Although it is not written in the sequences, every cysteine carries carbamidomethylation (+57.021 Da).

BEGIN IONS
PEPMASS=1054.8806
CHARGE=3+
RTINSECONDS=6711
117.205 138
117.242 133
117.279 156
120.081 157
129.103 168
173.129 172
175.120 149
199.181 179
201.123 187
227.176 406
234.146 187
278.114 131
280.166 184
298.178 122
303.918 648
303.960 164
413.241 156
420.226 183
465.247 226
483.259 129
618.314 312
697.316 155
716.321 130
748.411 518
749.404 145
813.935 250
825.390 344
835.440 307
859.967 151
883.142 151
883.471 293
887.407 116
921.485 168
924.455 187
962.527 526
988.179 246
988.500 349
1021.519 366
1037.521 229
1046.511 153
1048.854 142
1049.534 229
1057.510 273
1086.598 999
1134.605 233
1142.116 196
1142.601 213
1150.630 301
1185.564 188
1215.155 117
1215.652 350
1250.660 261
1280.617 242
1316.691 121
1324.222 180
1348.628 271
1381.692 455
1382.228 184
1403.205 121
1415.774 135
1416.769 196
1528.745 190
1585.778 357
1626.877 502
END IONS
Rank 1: SLAEDFAEQPIKDAVITVPAFFNQAERR (0.90)
Modifications: none | Theoretical neutral mass: 3161.6146 Da | Mass error: +1.7 ppm | Taxon: Mus musculus | Observed mass: 3161.620 Da | Stretches of unproven order: S1-L2, A3-E4, P10-D13, A14-V18, P19-Q24, A25-R27
Fragment ions: 1086.60 [y19²⁺] | 1381.69 [y24²⁺] | 618.31 [y10²⁺] | 1150.63 [y20²⁺] | 1250.66 [y22²⁺] | 1049.53 [y8-H2O] | 1142.12 [y20-NH3²⁺] | 201.12 [b2] | 280.17 [internal TVP-H2O] | 1324.22 [y23²⁺] | 173.13 [a2] | 120.08 [imm F] | 859.97 [y15²⁺] | 175.12 [y1] | 716.32 [b7-H2O] | 298.18 [internal TVP] | 1316.69 [b24²⁺] | 1215.16 [y21²⁺]

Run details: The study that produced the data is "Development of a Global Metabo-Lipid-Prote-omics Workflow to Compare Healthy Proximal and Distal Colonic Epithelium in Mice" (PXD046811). The biological material was derived from Mus musculus. Sample details: genotype: wild type; health: healthy. Enzymatic digestion was performed using trypsin. Acquisition: HCD on Q Exactive HF-X.